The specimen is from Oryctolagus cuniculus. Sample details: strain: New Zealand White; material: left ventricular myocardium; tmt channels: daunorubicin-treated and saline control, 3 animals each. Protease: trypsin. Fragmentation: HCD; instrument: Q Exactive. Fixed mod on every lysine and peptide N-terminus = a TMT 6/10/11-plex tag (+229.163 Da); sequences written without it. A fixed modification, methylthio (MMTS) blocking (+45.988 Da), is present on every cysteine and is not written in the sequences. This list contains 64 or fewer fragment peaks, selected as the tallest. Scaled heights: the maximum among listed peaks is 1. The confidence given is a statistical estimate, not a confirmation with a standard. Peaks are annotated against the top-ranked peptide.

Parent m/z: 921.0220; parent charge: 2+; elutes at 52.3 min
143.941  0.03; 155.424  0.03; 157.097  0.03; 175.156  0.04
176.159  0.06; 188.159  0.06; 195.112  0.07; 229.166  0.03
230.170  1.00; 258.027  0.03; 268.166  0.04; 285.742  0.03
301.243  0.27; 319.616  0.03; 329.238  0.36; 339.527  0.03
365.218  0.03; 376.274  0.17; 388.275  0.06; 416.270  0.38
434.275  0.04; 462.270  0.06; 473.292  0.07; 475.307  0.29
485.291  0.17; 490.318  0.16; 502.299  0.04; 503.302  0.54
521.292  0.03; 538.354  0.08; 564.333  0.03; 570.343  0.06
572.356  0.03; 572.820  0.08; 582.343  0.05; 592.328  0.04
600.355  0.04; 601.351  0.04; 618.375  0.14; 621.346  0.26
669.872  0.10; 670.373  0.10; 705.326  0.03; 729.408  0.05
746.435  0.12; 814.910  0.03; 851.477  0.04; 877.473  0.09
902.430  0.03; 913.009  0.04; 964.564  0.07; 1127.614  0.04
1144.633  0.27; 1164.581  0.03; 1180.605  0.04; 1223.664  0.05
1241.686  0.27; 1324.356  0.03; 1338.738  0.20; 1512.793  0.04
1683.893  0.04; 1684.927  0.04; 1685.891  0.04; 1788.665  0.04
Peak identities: 376.274 -> y1+, 490.318 -> y2+, 618.375 -> y3+, 746.435 -> y4+, 877.473 -> y5+, 1144.633 -> y8+, 572.820 -> y8++, 1241.686 -> y9+, 621.346 -> y9++, 1338.738 -> y10+, 669.872 -> y10++, 1512.793 -> y12+, 329.238 -> b1+, 416.270 -> b2+, 503.302 -> b3+, 600.355 -> b4+, 851.477 -> b7+, 964.564 -> b8+, 1223.664 -> b10+, 473.292 -> y2-NH3+, 601.351 -> y3-NH3+, 729.408 -> y4-NH3+, 1127.614 -> y8-NH3+, 485.291 -> b3-H2O+, 582.343 -> b4-H2O+, 301.243 -> a1+, 388.275 -> a2+, 475.307 -> a3+, 572.356 -> a4+, 195.112 -> int. PP, 268.166 -> int. PGI, 365.218 -> int. PPGI, 462.270 -> int. PPPGI, 230.170 -> intact tag, 670.373 -> y10++ 13C
Call: VSSPPPGIMQQNK, 99%
Modified residues: only the fixed ones; Chemical formula: C75[13C]8H139N19[15N]2O23S; Mass error: +0.7 ppm; Intensity explained: 84%; Backbone bonds with an ion: 11 of 12; Species: Oryctolagus cuniculus; Measured neutral mass: 1840.029 Da